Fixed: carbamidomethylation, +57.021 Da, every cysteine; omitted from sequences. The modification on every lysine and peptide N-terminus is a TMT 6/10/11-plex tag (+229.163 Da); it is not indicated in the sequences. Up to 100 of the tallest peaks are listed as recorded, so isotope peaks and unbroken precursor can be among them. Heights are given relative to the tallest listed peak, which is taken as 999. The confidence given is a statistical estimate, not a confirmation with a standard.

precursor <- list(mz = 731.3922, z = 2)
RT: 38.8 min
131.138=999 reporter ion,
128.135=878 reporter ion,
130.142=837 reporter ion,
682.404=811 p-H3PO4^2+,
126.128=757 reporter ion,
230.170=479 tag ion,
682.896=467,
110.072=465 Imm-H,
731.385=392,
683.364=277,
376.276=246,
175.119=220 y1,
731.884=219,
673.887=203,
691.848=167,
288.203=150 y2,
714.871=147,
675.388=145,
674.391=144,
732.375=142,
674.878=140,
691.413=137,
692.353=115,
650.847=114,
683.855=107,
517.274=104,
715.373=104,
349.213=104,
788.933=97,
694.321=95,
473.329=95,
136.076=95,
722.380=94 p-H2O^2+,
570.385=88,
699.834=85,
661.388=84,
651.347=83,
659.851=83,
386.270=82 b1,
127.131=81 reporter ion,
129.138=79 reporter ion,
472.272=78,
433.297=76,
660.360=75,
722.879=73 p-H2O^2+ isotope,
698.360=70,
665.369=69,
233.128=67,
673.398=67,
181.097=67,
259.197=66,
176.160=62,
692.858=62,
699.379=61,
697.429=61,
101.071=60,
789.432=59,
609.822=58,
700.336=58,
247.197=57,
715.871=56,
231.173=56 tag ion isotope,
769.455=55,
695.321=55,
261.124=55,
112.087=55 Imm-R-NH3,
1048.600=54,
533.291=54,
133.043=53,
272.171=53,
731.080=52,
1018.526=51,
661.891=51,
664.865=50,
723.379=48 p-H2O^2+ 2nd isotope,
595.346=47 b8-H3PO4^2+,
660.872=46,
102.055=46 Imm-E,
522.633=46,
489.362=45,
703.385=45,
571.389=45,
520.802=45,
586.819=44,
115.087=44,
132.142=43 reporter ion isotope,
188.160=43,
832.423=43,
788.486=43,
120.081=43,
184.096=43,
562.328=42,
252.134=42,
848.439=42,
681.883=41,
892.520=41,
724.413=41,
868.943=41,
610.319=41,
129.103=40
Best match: RLS(ph)HELELR, highly likely
Modified residues: phosphorylation on S3; Formula: C57[13C]4H106N18[15N]O20P; Calculated mass: 1460.7704 Da; Share of listed intensity explained: 47%; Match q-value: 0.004; Protein match: Spectrin beta chain (Sptbn2, Q68FG2); Protein positions: 1572-1580; Species: Mus musculus; Precursor neutral mass: 1460.770 Da; Order taken from the database: L2-E7

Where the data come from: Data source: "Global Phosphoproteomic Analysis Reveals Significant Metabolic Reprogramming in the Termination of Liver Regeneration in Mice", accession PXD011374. In terms of species, the sample is from Mus musculus. The sample: material: liver; extract: phosphopeptides (IMAC enrichment). The protease used was trypsin. Mass spectrometer Q Exactive Plus, fragmentation HCD.